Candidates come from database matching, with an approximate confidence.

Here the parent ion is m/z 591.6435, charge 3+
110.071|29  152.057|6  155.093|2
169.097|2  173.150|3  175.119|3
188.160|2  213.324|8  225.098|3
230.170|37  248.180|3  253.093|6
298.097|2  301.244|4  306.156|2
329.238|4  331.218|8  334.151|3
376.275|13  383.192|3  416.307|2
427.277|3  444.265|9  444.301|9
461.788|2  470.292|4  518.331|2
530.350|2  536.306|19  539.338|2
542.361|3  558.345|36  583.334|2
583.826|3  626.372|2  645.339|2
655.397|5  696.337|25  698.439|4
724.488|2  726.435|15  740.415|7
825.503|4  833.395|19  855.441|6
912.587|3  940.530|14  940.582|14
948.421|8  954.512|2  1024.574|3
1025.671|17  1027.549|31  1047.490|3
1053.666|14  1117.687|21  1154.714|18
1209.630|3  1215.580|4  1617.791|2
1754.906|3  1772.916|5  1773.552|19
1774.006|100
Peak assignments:
376.275,y(1) +K(+229.16)
536.306,y(2) +C(+57.02)
696.337,y(3) +C(+57.02)
833.395,y(4) +H
948.421,y(5) +D
1047.490,y(6) +V
1215.580,y(8) +PA
331.218,b(1) +(+229.16)-T
444.301,b(2) +I
558.345,b(3) +N
655.397,b(4) +P
726.435,b(5) +A
825.503,b(6) +V
940.530,b(7) +D
416.307,a(2)
530.350,a(3)
698.439,a(5)
1772.916,precursor
383.192,internal PAVD
110.071,immonium H
230.170,intact tag
Rank 1: (+229.16)-TINPAVDHC(+57.02)C(+57.02)K(+229.16)
Conf.: 0.99
Chemical formula: C69[13C]8H127N19[15N]2O22S2 | Mass error: -1.6 ppm | Bond coverage: 10 of 10 | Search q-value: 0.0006 | Source protein: Afamin (AFM, P43652) | Position in protein: 490-500 | Neutral mass: 1771.909 Da

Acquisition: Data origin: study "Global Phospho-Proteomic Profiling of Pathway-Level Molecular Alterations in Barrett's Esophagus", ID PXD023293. Organism: Homo sapiens. Recorded for this sample: material: esophageal biopsy; multiplexed: Barrett's esophagus, paired adjacent normal and non-Barrett's control biopsies. Protein cleavage by trypsin. MS instrument: Q Exactive HF-X. Where isotope peaks gave a fragment's charge, it was converted to its singly charged m/z.